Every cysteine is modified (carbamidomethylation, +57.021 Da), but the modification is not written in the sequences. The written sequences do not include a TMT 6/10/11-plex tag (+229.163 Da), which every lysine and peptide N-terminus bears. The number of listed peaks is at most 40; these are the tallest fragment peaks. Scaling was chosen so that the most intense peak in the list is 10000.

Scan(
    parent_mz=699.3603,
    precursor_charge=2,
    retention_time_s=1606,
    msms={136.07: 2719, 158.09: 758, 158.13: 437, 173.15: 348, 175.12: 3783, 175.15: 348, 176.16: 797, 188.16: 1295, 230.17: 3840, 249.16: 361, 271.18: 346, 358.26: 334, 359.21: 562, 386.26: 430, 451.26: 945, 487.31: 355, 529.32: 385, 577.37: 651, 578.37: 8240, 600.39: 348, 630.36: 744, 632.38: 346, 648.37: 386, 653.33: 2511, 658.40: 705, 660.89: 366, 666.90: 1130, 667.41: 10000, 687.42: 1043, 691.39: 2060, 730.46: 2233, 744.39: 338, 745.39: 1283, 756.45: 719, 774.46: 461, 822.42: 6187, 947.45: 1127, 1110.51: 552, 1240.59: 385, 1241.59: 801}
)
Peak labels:
* 136.07 = immonium Y
* 158.09 = y1-17
* 175.12 = y1
* 230.17 = intact tag
* 271.18 = y2-17
* 359.21 = b1
* 451.26 = y3
* 529.32 = b3
* 630.36 = b4
* 653.33 = y5
* 745.39 = b5
* 947.45 = b7
* 1110.51 = b8
Best candidate: EGLTN[Deamidated]SDYIR (99%)
Chemical formula: C57[13C]4H97N14[15N]O22
Calculated monoisotopic mass: 1396.7037 Da
Precursor mass error: +1.7 ppm
Bond coverage: 7 of 9
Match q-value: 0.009

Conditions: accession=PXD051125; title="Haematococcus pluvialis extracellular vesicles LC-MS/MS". Experimental condition: organism: Haematococcus pluvialis; material: extracellular vesicles from culture medium; treatment: high light (350 µmol/m2/s) and sodium acetate (45 mM) stress; extract: exosome protein extraction kit, tryptic peptides; method: TMT labelling, HPLC fractionation, LC-MS/MS. Enzymatic digestion was performed using trypsin.